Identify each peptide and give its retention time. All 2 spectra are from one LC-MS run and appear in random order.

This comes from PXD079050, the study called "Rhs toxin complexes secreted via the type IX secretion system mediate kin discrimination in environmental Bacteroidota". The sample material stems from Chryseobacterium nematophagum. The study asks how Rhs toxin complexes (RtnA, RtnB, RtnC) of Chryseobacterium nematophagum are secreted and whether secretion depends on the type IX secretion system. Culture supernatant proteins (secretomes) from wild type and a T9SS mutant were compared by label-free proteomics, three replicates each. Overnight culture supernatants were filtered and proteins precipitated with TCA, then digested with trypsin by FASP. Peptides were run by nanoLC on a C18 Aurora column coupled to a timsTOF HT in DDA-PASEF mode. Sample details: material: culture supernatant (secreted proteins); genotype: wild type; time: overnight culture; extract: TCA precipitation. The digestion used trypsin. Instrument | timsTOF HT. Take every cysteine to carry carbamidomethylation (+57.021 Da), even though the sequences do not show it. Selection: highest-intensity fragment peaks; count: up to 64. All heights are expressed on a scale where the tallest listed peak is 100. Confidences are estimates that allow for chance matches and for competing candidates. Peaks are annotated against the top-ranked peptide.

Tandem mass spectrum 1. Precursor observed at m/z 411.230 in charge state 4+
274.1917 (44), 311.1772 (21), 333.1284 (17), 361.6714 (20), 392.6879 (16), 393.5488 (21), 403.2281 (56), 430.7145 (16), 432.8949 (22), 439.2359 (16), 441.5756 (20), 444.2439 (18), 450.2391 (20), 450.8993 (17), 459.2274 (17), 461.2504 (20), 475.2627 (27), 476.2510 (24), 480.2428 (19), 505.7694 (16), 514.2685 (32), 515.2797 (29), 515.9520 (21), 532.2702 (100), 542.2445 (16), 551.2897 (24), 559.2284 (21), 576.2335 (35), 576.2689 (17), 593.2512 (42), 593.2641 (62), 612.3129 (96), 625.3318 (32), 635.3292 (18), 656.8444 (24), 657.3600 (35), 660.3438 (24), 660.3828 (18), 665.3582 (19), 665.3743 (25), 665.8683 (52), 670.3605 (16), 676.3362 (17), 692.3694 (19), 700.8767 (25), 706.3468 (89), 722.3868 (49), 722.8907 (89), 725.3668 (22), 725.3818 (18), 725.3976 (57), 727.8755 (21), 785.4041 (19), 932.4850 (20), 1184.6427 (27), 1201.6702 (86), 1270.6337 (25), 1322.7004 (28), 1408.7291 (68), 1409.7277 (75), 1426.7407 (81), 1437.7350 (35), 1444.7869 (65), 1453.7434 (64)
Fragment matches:
| m/z | ion |
|---|---|
| 274.1917 | y2 +VR |
| 403.2281 | y3 +E |
| 532.2702 | y4 +Q[Deamidated] |
| 932.4850 | y8 |
| 1201.6702 | y10 +IR |
| 665.3582 | y11^2+ +Q |
| 722.3868 | y12^2+ +N |
| 514.2685 | y4-18 |
| 1184.6427 | y10-17 |
| 656.8444 | y11-17^2+ |
| 1426.7407 | y12-17 |
| 725.3976 | b13-18^2+ |
Top hit: VVNQIRGTNKQ[Deamidated]EVR
Confidence: 95%
Other candidates: none
RT (min): 18.1

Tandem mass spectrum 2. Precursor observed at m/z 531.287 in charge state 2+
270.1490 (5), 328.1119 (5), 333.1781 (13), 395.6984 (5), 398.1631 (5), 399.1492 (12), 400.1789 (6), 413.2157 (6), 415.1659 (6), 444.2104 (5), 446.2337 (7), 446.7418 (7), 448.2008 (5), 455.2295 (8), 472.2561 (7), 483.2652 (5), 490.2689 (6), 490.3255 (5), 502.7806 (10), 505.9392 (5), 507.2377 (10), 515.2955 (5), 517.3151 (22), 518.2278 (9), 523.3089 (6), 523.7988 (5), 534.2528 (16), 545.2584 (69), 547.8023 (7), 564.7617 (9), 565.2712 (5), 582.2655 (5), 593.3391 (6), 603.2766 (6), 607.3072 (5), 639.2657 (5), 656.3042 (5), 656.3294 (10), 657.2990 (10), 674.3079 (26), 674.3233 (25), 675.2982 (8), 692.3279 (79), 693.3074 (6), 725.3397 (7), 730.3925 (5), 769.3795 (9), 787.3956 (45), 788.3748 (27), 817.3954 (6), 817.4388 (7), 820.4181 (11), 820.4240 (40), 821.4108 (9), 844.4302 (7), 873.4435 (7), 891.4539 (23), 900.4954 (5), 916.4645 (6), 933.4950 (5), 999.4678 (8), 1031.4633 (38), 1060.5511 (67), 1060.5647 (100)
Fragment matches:
| m/z | ion |
|---|---|
| 333.1781 | y3 +N[Deamidated]AK |
| 448.2008 | y4 +D |
| 545.2584 | y5 +P |
| 692.3279 | y6 +F |
| 820.4181 | y7 +K |
| 891.4539 | y8 +A |
| 446.2337 | y8^2+ |
| 502.7806 | y9^2+ +L |
| 517.3151 | b5 |
| 844.4302 | b8 +PDN[Deamidated] |
| 674.3079 | y6-18 |
| 675.2982 | y6-17 |
| 873.4435 | y8-18 |
| 399.1492 | internal PDN[Deamidated]A |
Top hit: GLAKFPDN[Deamidated]AK
Confidence: 95%
Other candidates: none
RT (min): 24.4